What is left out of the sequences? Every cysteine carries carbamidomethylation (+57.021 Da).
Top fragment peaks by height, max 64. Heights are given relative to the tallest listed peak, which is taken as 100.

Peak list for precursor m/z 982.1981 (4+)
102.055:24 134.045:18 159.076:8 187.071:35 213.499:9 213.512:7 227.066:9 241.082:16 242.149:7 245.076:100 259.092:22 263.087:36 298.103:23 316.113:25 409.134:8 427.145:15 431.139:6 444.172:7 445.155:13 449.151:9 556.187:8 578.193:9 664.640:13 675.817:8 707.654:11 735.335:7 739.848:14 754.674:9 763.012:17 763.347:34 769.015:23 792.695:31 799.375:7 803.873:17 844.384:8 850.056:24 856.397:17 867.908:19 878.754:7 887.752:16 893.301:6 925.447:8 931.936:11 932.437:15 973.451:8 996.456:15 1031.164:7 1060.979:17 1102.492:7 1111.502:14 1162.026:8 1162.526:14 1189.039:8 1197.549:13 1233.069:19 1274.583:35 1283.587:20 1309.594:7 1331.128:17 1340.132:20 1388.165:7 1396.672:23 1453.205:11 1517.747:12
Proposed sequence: RAACEQLHQQQQQQQEETTAATLLLQGEEEGEED 99%
Mass error: -0.9 ppm | Bonds covered: 20 of 33 | Source protein: Transcriptional activator protein Pur-alpha (Pura, P42669) | Species: Mus musculus | Measured neutral mass: 3924.763 Da | Stretches of unproven order: R1-Q11, G27-E29, G31-E32
Fragment assignments:
102.055 24 Imm-E
134.045 18 y1
159.076 8 GE-CO internal
187.071 35 GE internal
213.499 9 ?
213.512 7 ?
227.066 9 ?
241.082 16 EE-H2O internal
242.149 7 QL internal
245.076 100 y2-H2O
259.092 22 EE internal
263.087 36 y2
298.103 23 GEE-H2O internal
316.113 25 GEE internal
409.134 8 ?
427.145 15 ?
431.139 6 y4-H2O
444.172 7 QGEE internal
445.155 13 GEEE internal
449.151 9 y4
556.187 8 ?
578.193 9 y5
664.640 13 b16+++
675.817 8 b11++
707.654 11 b17+++
735.335 7 ?
739.848 14 b12++
754.674 9 ?
763.012 17 ?
763.347 34 ?
769.015 23 ?
792.695 31 ?
799.375 7 ?
803.873 17 b13++
844.384 8 ?
850.056 24 ?
856.397 17 ?
867.908 19 b14++
878.754 7 ?
887.752 16 ?
893.301 6 y8
925.447 8 ?
931.936 11 b15++
932.437 15 b15++ isotope
973.451 8 ?
996.456 15 b16++
1031.164 7 ?
1060.979 17 b17++
1102.492 7 b18-H2O++
1111.502 14 b18++
1162.026 8 b19++
1162.526 14 b19++ isotope
1189.039 8 b20-NH3++
1197.549 13 b20++
1233.069 19 b21++
1274.583 35 b22-H2O++
1283.587 20 b22++
1309.594 7 ?
1331.128 17 b23-H2O++
1340.132 20 b23++
1388.165 7 b24-NH3++
1396.672 23 b24++
1453.205 11 b25++
1517.747 12 ?

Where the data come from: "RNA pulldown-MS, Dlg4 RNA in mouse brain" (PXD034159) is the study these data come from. The biological source of the sample is Mus musculus. Recorded for this sample: material: brain lysate; extract: RNA pulldown eluate (biotin elution). Digestion of the proteins employed trypsin. The measurements were made on Q Exactive HF.